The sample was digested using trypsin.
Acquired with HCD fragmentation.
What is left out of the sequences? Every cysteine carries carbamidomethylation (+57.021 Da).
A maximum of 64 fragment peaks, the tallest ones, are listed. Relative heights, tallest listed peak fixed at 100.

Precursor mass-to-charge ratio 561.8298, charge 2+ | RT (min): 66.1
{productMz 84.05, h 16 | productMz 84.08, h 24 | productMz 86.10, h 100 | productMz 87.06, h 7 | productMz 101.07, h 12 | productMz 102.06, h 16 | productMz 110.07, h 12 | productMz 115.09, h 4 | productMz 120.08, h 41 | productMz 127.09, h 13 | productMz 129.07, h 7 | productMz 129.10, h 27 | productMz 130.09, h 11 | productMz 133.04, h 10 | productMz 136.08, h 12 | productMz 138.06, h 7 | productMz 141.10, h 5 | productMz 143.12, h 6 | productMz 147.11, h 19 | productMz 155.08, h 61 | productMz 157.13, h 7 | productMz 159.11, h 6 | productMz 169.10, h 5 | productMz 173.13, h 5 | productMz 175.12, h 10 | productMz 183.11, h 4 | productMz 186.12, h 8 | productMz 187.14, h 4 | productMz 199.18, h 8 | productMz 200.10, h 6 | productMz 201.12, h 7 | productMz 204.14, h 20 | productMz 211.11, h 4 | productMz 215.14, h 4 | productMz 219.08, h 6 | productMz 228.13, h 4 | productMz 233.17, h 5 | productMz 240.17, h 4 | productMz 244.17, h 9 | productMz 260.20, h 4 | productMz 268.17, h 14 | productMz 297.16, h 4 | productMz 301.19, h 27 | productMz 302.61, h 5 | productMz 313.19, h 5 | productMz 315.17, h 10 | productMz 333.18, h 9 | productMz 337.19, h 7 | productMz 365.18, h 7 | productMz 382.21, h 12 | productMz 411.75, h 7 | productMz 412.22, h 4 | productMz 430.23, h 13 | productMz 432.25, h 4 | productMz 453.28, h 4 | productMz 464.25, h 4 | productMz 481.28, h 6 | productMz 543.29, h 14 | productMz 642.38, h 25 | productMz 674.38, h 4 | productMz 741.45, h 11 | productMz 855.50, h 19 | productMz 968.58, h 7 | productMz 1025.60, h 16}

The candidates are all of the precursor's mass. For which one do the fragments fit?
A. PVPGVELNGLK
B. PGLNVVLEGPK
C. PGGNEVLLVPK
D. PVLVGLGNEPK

B - PGLNVVLEGPK.

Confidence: 99%
Assignments: 84.05: Imm-E-18; 84.08: Imm-K-17; 86.10: Imm-L/I; 87.06: Imm-N; 102.06: Imm-E; 127.09: a2; 129.10: y1-18; 130.09: y1-17; 147.11: y1; 155.08: b2; 228.13: internal LN; 240.17: a3; 244.17: y2; 268.17: b3; 301.19: y3; 313.19: internal NVV; 365.18: b4-17; 382.21: b4; 412.22: y4-18; 430.23: y4; 453.28: a5; 464.25: b5-17; 481.28: b5; 642.38: y6; 741.45: y7; 855.50: y8; 968.58: y9; 1025.60: y10